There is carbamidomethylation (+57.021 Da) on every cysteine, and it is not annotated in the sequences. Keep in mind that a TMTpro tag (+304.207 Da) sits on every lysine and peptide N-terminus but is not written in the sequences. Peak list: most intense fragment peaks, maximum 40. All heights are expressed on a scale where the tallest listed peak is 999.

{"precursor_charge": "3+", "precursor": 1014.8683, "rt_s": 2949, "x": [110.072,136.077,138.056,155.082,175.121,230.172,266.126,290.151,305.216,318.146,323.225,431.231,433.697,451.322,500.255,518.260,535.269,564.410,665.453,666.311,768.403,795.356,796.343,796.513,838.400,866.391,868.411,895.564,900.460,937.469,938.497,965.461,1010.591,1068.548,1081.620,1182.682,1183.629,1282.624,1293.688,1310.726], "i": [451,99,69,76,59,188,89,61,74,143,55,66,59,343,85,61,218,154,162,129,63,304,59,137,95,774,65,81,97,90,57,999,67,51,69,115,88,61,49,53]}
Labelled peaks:
- 451.322: y1 +K
- 564.410: y2 +L
- 665.453: y3 +T
- 895.564: y5 +VM
- 1010.591: y6 +D
- 1081.620: y7 +A
- 1182.682: y8 +T
- 1310.726: y9 +Q
- 535.269: b2 +DD
- 666.311: b3 +M
- 795.356: b4 +E
- 866.391: b5 +A
- 965.461: b6 +V
- 838.400: a5
- 937.469: a6
- 155.082: internal-PG
- 266.126: internal-HQ
- 318.146: internal-PGY
- 431.231: internal-PGYL
- 518.260: internal-PGYLS
- 110.072: immonium H
- 136.077: immonium Y
- 305.216: whole tag
Proposed sequence: DDMEAVPGYLSLHQTADVMTLK
Probability: 0.99
Mods: only the fixed ones
Molecular formula: C121[13C]14H218N28[15N]4O42S2
Error: +4.3 ppm
Share of listed intensity explained: 78%
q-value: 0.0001
Protein: Small G protein signaling modulator 1 (Sgsm1, Q8BPQ7)
Species: Mus musculus
Residues whose order the peaks leave open: D1-D2, P7-H13, V18-M19

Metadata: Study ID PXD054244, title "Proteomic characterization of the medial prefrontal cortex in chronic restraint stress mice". The sample analysed here came from Mus musculus. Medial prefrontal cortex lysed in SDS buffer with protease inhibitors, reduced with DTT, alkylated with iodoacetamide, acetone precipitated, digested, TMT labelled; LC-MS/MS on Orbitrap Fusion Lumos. Experimental condition: material: medial prefrontal cortex. The protease used was trypsin. Data were collected on Orbitrap Fusion Lumos.